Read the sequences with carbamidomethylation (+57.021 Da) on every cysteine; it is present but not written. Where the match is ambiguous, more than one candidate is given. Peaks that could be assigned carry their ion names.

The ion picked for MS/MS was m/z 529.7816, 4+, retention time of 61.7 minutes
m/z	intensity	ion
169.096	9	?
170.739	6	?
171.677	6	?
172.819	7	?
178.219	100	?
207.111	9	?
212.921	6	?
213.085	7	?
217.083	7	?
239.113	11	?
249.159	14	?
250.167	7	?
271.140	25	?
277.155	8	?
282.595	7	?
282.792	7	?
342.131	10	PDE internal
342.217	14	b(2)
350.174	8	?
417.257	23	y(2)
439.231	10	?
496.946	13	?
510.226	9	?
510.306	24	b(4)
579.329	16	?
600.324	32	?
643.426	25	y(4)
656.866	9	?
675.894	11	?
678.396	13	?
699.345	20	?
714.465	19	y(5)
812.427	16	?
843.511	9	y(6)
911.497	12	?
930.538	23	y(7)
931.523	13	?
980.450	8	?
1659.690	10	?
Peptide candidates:
#1 VK[+114.0429]PAPDETSFSEALLK[+114.0429]R, probability 0.40

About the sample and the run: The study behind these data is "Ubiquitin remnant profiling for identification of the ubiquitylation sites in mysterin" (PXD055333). The sample analysed here came from Homo sapiens. Cleavage enzyme: trypsin. Instrument and fragmentation method: Orbitrap Fusion Lumos, HCD.